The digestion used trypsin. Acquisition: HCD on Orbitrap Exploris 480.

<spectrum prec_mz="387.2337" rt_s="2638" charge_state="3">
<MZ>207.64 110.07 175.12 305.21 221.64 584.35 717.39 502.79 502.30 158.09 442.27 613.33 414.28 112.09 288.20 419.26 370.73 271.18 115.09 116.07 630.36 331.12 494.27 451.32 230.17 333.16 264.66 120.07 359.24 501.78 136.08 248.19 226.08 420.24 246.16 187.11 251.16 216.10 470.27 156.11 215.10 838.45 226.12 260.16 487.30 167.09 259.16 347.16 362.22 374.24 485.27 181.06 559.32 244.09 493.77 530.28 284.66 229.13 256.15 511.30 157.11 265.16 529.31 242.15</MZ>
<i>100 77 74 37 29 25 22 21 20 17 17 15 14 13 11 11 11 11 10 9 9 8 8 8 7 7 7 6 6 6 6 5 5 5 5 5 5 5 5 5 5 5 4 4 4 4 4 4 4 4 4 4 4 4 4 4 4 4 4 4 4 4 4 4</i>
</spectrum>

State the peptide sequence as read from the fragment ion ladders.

Charge 3+ and m/z 387.2337 put the neutral mass of the precursor at 1158.679 Da.

The y series is read from the C-terminus and starts from water plus a proton (19.018):
y1 175.12: +156.10 = R
y2 246.16: +71.04 = A
y3 359.24: +113.08 = L/I
y4 487.30: +128.06 = Q
y5 584.35: +97.05 = P
From the final y ion to the full peptide (MH+): 575.34 = maybe D + R, after taking off the terminal +304.21; order not shown

What the steps support is [gap 575.34]PQLAR; they leave the rest open. Read L as L or I.

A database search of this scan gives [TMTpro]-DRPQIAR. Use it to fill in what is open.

The gap of 575.34 is [TMTpro]-DR, calculated 575.335.
Calculated mass 1158.679 Da; observed 1158.679 Da.

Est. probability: 0.99
Interpreted peaks:
112.09,imm(R-NH3)
157.11,y1-H2O
158.09,y1-NH3
175.12,y1
229.13,y2-NH3
246.16,y2
305.21,tag ion
359.24,y3
362.22,y6-NH3++
370.73,y6++
420.24,b1
470.27,y4-NH3
487.30,y4
559.32,b2-NH3
584.35,y5